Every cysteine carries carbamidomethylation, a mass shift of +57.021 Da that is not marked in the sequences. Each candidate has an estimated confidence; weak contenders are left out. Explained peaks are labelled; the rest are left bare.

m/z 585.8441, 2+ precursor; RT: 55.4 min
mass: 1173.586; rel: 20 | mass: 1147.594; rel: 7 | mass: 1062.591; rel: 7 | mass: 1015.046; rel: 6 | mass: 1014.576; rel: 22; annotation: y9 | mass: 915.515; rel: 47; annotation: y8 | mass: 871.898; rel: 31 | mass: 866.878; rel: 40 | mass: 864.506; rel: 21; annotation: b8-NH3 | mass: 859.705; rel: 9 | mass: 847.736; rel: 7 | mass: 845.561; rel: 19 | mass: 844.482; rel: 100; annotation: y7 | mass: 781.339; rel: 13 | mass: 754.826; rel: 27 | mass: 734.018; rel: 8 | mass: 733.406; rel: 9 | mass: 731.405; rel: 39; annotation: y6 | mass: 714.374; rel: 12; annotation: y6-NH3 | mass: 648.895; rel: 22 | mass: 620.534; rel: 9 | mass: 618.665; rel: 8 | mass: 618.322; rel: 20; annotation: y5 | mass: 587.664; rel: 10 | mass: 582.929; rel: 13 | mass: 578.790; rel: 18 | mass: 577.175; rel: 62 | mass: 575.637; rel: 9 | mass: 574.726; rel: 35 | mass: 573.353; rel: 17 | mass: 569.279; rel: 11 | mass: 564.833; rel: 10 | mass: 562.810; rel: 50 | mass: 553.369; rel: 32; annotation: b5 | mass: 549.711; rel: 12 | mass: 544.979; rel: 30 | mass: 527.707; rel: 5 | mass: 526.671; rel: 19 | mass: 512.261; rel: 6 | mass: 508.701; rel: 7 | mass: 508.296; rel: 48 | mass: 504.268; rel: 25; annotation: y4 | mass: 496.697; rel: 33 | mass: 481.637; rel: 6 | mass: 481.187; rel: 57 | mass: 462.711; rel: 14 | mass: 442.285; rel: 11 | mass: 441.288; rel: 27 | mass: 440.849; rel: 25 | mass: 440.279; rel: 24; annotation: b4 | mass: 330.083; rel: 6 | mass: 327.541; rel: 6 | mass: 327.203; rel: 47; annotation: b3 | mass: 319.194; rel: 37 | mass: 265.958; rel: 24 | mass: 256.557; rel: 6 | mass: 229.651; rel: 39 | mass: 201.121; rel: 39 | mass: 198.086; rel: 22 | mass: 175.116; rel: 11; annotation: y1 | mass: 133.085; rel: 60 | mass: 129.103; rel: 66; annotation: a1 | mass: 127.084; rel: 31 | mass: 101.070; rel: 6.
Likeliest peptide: [Carbamyl]-LVALLNTLDR (confidence 90%)
Mods: carbamylation on the N-terminus
Theoretical neutral mass: 1169.6768 Da
Error: -2.7 ppm
Intensity explained: 31%
Bonds covered: 7 of 9
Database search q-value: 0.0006
Observed mass: 1169.674 Da
Order not shown by the fragments: T7-D9

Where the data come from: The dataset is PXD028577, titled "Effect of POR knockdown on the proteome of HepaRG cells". The material is from Homo sapiens. Proteomic effects of CRISPR/Cas9-mediated POR knockdown in the human hepatic cell line HepaRG were studied. Two independent POR knockdown lines were compared with a vector control line using label-free LC-MS/MS, with three biological replicates each. Recorded for this sample: strain: HepaRG; material: differentiated HepaRG cells; genotype: vector control. enzyme=trypsin. MS used: 6550 iFunnel Q-TOF LC/MS.